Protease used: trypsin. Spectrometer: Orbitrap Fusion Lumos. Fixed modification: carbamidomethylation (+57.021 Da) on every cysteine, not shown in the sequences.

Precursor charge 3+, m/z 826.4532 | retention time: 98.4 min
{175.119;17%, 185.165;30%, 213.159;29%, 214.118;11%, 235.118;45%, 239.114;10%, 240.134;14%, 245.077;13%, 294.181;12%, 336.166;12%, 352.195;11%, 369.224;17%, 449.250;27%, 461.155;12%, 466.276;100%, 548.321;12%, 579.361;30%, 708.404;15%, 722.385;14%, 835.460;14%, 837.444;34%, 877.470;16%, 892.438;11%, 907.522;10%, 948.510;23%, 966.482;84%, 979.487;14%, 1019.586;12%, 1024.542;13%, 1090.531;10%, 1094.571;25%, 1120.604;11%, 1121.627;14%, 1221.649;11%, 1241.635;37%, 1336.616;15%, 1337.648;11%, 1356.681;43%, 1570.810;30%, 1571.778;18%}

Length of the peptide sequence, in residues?
The peptide is 21 residues long.

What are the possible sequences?
VLFPHTLVTLDFKEEELPPPR
Certainty: firm, 99%

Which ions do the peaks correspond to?
175.119 (y1+); 369.224 (y3+); 466.276 (y4+); 579.361 (y5+); 708.404 (y6+); 837.444 (y7+); 966.482 (y8+); 1094.571 (y9+); 1241.635 (y10+); 1356.681 (y11+); 1570.810 (y13+); 213.159 (b2+); 352.195 (y3-NH3+); 449.250 (y4-NH3+); 185.165 (a2+); 235.118 (PH internal); 239.114 (HT internal); 336.166 (PHT internal); 548.321 (PHTLV internal)

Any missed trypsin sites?
The enzyme failed to cut after K13, giving a count of 1.